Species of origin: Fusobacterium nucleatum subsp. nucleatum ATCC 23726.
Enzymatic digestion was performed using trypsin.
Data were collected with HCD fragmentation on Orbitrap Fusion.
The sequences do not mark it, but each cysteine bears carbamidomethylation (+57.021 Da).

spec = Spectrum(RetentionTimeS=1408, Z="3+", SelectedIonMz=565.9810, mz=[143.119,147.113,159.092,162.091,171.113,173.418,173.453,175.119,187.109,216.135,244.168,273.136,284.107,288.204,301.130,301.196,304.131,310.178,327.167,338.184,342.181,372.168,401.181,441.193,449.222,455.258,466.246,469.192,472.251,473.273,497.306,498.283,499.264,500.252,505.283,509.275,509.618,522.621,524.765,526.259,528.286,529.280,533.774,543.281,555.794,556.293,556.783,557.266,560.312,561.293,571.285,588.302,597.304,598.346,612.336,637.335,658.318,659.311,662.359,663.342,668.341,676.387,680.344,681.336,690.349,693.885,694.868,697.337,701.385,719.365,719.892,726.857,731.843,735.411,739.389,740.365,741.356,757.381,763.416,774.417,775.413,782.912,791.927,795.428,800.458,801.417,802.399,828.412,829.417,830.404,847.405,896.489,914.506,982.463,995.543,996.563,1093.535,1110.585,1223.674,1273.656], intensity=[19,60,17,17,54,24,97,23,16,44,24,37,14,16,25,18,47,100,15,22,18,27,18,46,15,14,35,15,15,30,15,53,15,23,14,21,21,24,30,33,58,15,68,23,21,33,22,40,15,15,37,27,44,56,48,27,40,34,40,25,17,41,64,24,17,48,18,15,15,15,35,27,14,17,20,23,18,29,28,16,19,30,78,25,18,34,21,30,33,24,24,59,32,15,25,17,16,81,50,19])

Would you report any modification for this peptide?
Modifications to report: none.

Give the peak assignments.
147.113 → y1
310.178 → y2
795.428 → y6
896.489 → y7
995.543 → y8
498.283 → y8^2+
1110.585 → y9
555.794 → y9^2+
1223.674 → y10
612.336 → y10^2+
676.387 → y11^2+
719.892 → y12^2+
763.416 → y13^2+
791.927 → y14^2+
528.286 → y14^3+
171.113 → b2
473.273 → b5
701.385 → b7
800.458 → b8
693.885 → b13^2+
775.413 → b14^2+
782.912 → y14-18^2+
327.167 → b4-18
455.258 → b5-18
143.119 → a2
560.312 → prec-17^3+

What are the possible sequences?
LGSSKIDVTSRLEYK
Estimated confidence: 99%